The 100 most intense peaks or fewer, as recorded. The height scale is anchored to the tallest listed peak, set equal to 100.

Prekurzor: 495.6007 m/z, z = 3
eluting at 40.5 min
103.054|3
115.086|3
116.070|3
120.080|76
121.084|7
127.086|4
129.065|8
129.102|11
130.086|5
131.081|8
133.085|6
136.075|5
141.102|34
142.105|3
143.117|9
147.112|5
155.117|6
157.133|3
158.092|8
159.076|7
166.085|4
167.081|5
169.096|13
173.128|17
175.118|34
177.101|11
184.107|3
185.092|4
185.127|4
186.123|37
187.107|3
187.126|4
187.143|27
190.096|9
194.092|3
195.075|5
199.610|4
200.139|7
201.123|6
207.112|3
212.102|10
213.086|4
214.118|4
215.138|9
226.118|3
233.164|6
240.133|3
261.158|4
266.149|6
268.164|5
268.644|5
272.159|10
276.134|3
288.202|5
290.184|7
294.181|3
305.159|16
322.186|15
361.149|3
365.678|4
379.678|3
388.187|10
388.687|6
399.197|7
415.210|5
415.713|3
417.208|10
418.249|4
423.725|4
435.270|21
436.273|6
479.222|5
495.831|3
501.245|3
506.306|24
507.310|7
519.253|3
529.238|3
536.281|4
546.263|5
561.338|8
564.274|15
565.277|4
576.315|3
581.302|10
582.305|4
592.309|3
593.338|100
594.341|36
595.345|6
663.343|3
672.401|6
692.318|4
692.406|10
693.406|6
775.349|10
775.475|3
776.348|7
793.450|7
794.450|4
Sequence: (cam)-KGSSFQTVSALFR [75%] or something unlisted [25%]
Observed mass: 1483.780 Da
Explained peaks:
ion	m/z
y1	175.118
y2	322.186
y3	435.270
y4	506.306
y5	593.338
y6	692.406
y7	793.450
b1	186.123
b4	417.208
b5	564.274
y1-NH3	158.092
y2-NH3	305.159
y5-NH3	576.315
b2-NH3	226.118
b4-H2O	399.197
b5-H2O	546.263
b7-H2O++	388.187
a5	536.281
internal-SA-CO	131.081
internal-AL-CO	157.133
internal-SA	159.076
internal-VS-H2O	169.096
internal-TV-CO	173.128
internal-AL	185.127
internal-VS	187.107
internal-TV	201.123
internal-LF-CO	233.164
internal-LF	261.158
internal-SAL	272.159
internal-FQ	276.134
immonium F	120.080
immonium F iso1	121.084
b1 iso1	187.126
b7-H2O++ iso1	388.687
y3 iso1	436.273
y4 iso1	507.310
b5 iso1	565.277
y5 iso1	594.341
y5 iso2	595.345
y6 iso1	693.406
y7 iso1	794.450

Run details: Experimental condition: genotype: wild type. The proteins were cleaved with trypsin. Fragmentation was done with HCD.